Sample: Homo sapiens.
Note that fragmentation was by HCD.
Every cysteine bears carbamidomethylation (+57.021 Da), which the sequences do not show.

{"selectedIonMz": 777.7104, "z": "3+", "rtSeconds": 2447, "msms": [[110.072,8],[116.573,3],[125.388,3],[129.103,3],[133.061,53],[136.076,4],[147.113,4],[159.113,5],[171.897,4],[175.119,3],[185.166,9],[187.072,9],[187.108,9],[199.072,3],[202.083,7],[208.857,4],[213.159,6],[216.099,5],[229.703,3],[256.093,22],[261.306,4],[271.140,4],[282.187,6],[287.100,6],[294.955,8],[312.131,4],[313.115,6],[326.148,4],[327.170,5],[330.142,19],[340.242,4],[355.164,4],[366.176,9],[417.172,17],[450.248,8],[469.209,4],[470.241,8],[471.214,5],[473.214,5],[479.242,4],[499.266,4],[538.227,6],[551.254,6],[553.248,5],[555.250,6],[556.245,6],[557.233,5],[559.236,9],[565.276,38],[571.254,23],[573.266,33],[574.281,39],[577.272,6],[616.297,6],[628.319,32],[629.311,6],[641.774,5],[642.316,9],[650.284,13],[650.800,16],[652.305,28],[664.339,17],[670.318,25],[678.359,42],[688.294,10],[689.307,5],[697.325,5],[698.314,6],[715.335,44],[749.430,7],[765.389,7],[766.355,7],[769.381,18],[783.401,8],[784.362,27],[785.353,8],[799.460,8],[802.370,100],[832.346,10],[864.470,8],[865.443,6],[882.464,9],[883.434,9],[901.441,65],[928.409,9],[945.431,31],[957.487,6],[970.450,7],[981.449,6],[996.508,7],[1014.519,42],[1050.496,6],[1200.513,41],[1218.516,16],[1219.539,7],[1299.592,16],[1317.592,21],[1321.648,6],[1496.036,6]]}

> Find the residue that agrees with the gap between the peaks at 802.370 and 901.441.
A gap of 99.071 fits valine (V), residue mass 99.068.

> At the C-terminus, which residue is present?
Asparagine, written N.

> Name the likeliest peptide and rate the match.
NSQSGVDSGIGESVLVSSGTHTVN
Probability: 99%
Lower-ranked matches: none close

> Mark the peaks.
802.370  y8
901.441  y9
133.061  y1
715.335  y7
1014.519  y10
1200.513  b13-18
573.266  b6
945.431  b10
784.362  y8-18
1317.592  b14
330.142  b3
417.172  b4
1218.516  b13
1299.592  b14-18
832.346  b9
688.294  b7
185.166  int VL-28
187.072  int GE
928.409  b10-17
883.434  y9-18
187.108  int SV
785.353  y8-17
110.072  immonium H
470.241  y4
202.083  b2
996.508  y10-18
556.245  b6-17
555.250  b6-18
213.159  int VL
698.314  y7-17
1050.496  b22^2
313.115  b3-17
697.325  y7-18
159.113  int SV-28
216.099  int SQ
312.131  b3-18